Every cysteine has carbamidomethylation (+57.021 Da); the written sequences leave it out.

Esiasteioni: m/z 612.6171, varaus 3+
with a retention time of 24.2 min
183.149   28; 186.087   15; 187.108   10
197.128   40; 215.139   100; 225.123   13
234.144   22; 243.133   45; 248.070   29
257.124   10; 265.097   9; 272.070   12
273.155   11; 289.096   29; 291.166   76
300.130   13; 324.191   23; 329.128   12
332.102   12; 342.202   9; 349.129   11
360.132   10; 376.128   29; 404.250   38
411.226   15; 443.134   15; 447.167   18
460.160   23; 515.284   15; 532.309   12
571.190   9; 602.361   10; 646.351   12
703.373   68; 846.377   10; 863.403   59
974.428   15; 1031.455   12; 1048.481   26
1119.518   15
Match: EIVSCQAGQCGNQIGSK
Confidence: 0.99
Mods: only the fixed ones | Calculated monoisotopic mass: 1834.8302 Da | Precursor error: -0.4 ppm | Intensity explained: 84% | Bonds covered: 11 of 16 | Stretches of unproven order: E1-I2, S4-Q6, G8-Q9, S16-K17
What each peak is:
int GQ: 186.087
int VS: 187.108
a2: 215.139
b2-H2O: 225.123
y2: 234.144
b2: 243.133
int SC: 248.070
int QAG: 257.124
y3-H2O: 273.155
int CQ: 289.096
y3: 291.166
int GNQ: 300.130
b3-H2O: 324.191
int CGN: 332.102
b3: 342.202
int CQA: 360.132
int SCQ: 376.128
y4: 404.250
b4-H2O: 411.226
int SCQA: 447.167
int QCGN: 460.160
y5-NH3: 515.284
y5: 532.309
y6: 646.351
y7: 703.373
y8-NH3: 846.377
y8: 863.403
y9-NH3: 974.428
y10-NH3: 1031.455
y10: 1048.481
y11: 1119.518

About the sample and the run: Sample organism: Leishmania mexicana MHOM/GT/2001/U1103. The study asks how loss of the axonemal protein CFAP44 changes the protein composition of the Leishmania mexicana flagellar axoneme. Flagellar skeletons were purified from CFAP44 knockout promastigotes and the parental Cas9 T7 line and compared by label-free quantitative proteomics. Digestion was done with trypsin. Instrument = Q Exactive; fragmentation = HCD.